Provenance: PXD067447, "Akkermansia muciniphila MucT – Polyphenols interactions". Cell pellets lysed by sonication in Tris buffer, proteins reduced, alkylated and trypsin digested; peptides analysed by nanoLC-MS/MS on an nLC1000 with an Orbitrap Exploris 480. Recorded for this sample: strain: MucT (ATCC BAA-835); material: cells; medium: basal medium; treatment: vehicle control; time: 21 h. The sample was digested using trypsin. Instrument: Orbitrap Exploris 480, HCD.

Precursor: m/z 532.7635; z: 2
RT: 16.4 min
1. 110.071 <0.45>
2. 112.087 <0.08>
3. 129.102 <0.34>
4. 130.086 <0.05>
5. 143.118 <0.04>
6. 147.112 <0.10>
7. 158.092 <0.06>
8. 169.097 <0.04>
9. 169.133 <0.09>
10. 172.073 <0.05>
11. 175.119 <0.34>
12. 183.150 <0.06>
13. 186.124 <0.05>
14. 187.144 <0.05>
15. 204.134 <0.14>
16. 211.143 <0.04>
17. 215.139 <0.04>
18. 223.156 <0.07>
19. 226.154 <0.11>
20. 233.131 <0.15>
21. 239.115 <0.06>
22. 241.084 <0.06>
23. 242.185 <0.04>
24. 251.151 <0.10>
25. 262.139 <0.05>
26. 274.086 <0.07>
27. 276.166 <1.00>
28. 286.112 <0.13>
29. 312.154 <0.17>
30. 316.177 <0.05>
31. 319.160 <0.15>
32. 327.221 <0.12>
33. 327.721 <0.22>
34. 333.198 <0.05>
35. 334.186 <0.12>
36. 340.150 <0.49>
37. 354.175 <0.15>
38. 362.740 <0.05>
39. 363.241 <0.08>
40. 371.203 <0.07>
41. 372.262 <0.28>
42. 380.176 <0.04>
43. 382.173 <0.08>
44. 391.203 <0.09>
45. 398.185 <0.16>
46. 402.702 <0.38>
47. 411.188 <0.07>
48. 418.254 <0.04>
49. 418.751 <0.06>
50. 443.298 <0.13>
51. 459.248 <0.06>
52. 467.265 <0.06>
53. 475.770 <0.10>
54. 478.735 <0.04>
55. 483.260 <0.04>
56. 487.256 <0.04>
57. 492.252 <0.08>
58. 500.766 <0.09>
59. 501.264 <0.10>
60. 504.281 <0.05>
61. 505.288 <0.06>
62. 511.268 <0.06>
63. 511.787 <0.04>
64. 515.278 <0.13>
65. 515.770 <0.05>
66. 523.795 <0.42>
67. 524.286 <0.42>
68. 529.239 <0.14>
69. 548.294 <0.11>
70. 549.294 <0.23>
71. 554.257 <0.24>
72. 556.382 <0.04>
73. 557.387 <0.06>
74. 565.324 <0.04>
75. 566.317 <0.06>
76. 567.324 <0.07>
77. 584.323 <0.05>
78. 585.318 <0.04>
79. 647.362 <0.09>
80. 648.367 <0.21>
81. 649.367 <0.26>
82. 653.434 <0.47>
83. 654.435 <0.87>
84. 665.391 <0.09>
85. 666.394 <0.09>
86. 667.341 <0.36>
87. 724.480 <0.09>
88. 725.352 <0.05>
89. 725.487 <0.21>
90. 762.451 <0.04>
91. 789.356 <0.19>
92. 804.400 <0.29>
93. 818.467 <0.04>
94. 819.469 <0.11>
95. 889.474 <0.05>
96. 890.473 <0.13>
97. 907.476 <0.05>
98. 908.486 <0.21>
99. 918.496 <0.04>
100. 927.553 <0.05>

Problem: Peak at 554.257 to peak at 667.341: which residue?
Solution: The residue mass of leucine or isoleucine (L/I) is 113.084, which matches the gap of 113.084.

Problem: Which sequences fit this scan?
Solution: M[Oxidation]LHLYDTR - very strong, 99%

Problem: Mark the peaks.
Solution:
imm. H: 110.071
imm. R-NH3: 112.087
y1-NH3: 158.092
y1: 175.119
a2: 233.131
y2: 276.166
b3-CH4SO: 334.186
b3-H2O: 380.176
b3: 398.185
y6(2+): 402.702
y7(2+): 459.248
precursor-CH4SO(2+): 500.766
precursor-CH4SO(2+) isotope: 501.264
b4: 511.268
int(HLYD): 529.239
y4: 554.257
y5: 667.341
b6: 789.356
y6: 804.400

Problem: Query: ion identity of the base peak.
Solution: The m/z 276.166 peak is y2, meaning the last 2 residues (TR), charge 1+.

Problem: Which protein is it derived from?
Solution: Cysteine--tRNA ligase (cysS, B2UQX2), residues 1 to 8.

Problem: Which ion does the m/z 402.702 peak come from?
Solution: The peak at m/z 402.702 comes from y6(2+), that is, the last 6 residues (HLYDTR), charge 2+.